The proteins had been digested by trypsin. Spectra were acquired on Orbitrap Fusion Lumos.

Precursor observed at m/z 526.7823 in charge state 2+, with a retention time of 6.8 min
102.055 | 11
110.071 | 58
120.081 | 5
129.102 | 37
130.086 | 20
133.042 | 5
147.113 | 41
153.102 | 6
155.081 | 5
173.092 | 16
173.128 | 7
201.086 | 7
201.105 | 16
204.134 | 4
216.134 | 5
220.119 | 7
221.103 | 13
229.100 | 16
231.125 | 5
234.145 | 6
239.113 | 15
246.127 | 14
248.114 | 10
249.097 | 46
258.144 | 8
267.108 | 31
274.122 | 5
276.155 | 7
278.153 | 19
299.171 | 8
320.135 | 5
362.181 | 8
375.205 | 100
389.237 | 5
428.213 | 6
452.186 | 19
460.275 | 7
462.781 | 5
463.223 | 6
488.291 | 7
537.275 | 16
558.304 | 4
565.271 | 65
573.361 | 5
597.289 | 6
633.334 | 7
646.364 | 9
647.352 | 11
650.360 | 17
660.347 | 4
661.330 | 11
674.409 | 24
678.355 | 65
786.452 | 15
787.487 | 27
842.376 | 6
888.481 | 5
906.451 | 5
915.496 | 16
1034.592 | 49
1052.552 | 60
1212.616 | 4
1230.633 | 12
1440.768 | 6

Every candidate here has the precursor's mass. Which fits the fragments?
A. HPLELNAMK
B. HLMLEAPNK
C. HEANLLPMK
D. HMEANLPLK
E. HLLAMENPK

C, namely HEANLLPMK. Compare the matched b and y ions: 4 for A, 3 for B, 11 for C, 3 for D and 3 for E.

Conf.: 99%
Peak assignments: 147.113: y1 | 278.153: y2 | 375.205: y3 | 488.291: y4 | 786.452: y7 | 915.496: y8 | 267.108: b2 | 452.186: b4 | 565.271: b5 | 678.355: b6 | 906.451: b8 | 129.102: y1-H2O | 130.086: y1-NH3 | 249.097: b2-H2O | 320.135: b3-H2O | 660.347: b6-H2O | 661.330: b6-NH3 | 239.113: a2 | 537.275: a5 | 650.360: a6 | 1052.552: p | 173.092: int(EA-CO) | 201.086: int(EA) | 201.105: int(PM-CO) | 229.100: int(PM) | 299.171: int(ANL) | 428.213: int(EANL) | 102.055: E immonium | 110.071: H immonium